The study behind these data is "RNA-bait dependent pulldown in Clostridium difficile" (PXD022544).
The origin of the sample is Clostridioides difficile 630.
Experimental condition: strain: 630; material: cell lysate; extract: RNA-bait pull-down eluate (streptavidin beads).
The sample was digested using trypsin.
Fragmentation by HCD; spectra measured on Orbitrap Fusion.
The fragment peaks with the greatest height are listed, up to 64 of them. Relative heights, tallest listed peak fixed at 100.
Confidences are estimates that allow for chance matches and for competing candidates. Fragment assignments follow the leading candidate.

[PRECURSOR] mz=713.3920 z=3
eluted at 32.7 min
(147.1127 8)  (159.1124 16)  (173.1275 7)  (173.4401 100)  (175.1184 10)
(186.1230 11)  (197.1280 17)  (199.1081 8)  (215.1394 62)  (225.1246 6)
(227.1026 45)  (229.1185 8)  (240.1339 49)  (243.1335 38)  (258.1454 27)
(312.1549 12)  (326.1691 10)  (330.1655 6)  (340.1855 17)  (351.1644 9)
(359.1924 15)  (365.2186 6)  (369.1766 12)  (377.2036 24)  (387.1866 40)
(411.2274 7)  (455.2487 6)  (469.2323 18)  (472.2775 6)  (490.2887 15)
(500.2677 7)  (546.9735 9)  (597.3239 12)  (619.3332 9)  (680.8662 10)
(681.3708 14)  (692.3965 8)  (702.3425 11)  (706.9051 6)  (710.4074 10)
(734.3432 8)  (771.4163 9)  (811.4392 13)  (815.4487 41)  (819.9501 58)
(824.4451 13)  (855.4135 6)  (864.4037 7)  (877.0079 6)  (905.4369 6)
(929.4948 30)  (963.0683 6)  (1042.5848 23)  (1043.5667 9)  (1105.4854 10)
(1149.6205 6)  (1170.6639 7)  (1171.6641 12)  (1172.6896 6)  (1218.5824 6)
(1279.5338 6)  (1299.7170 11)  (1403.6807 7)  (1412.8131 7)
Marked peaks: y1 at 147.1127, y3 at 377.2036, y4 at 490.2887, y5 at 619.3332, y7 at 815.4487, y8 at 929.4948, y9 at 1042.5848, y10 at 1170.6639, y11 at 1299.7170, y12 at 1412.8131, y12^2+ at 706.9051, y13^2+ at 771.4163, y14^2+ at 819.9501, b3 at 258.1454, b4 at 387.1866, b5 at 500.2677, b6 at 597.3239, y3-H2O at 359.1924, y4-H2O at 472.2775, y14-NH3^2+ at 811.4392, b3-H2O at 240.1339, b4-H2O at 369.1766, PV internal at 197.1280, PE-CO internal at 199.1081, IT internal at 215.1394, IE-H2O internal at 225.1246, PE internal at 227.1026, VE internal at 229.1185, IE internal at 243.1335, SIE-H2O internal at 312.1549, PVE internal at 326.1691, SIE internal at 330.1655, EIP internal at 340.1855, EIPE internal at 469.2323, PEIEKL internal at 710.4074
Hits: {"GSIEIPEIEKLNPVEITEK": 0.99}
Modified residues: none
Chemical formula: C95H160N22O33
Monoisotopic mass: 2137.1518 Da
Error: +1.1 ppm
Intensity explained: 67%
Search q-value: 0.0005
Source protein: Protein translocase subunit SecA 1 (secA1, Q18CN0)
Protein's organism: Clostridioides difficile